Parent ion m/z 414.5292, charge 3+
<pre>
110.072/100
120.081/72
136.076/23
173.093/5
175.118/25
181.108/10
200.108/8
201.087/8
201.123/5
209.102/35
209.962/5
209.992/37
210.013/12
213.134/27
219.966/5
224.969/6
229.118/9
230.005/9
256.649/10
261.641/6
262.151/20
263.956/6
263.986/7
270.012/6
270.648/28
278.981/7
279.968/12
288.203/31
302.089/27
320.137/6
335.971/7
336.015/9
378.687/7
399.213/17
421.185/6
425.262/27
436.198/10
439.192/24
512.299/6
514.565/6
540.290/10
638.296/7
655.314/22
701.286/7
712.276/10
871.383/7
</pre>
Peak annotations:
110.07 immonium H
175.12 y1
262.15 y2
399.21 y3
712.28 b6-H2O
436.20 y7++
256.65 y4++
200.11 y3++
871.38 y7
378.69 y6++
512.30 y4
Best candidate: QEIDEDLHSR (90%)
PTMs: none
Molecular formula: C50H80N16O21
Intensity explained: 29%
Measured neutral mass: 1240.566 Da
Probably mixed in: HAETFDDHLR, charge 3, m/z 414.20; its peaks: b2 209.10, y2 288.20, y3 425.26, b4 439.19, y4 540.29, y5 655.31, b6 701.29

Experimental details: The biological material was derived from Arabidopsis thaliana. Sample conditions: strain: Columbia-0; genotype: wild type. Proteins were proteolysed with trypsin. Instrument: Q Exactive HF (fragmentation by HCD).